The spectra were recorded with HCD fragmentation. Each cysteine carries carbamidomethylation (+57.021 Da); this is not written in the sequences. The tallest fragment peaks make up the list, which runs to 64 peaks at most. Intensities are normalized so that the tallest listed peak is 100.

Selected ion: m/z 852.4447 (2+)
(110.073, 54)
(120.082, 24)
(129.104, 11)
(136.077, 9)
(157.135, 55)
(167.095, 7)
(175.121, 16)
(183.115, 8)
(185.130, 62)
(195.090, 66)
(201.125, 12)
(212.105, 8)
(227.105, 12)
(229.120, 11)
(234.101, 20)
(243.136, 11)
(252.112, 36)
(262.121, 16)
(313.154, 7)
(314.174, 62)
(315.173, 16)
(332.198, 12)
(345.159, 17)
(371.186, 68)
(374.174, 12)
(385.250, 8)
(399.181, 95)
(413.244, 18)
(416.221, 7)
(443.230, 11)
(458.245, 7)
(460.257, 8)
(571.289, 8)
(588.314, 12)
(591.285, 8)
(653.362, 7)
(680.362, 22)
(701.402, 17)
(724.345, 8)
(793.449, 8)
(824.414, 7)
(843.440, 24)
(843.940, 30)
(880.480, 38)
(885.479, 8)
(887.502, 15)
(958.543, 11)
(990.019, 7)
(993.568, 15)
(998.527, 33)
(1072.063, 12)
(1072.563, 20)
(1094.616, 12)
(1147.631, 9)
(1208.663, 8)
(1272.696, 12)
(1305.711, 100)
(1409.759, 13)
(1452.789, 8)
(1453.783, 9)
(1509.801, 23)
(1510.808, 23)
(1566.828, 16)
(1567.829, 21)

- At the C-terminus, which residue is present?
  Residue: arginine (R).

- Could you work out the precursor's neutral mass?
  1702.875 Da, calculated as (m/z − 1.00728) × 2.

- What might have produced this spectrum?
    HGGFPNTISIGGLFMR [0.99]

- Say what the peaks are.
  175.121 = y1+, 680.362 = y6+, 793.449 = y7+, 880.480 = y8+, 993.568 = y9+, 1094.616 = y10+, 1208.663 = y11+, 1305.711 = y12+, 653.362 = y12++, 1452.789 = y13+, 1509.801 = y14+, 1566.828 = y15+, 195.090 = b2+, 252.112 = b3+, 399.181 = b4+, 824.414 = b8+, 234.101 = b3-H2O+, 167.095 = a2+, 371.186 = a4+, 843.440 = precursor-H2O++, 843.940 = precursor-NH3++, 183.115 = IS-H2O internal, 201.125 = IS internal, 212.105 = PN internal, 262.121 = GGF internal, 313.154 = PNT internal, 416.221 = NTIS internal, 110.073 = imm. H, 120.082 = imm. F, 1453.783 = y13+ isotope, 1510.808 = y14+ isotope, 1567.829 = y15+ isotope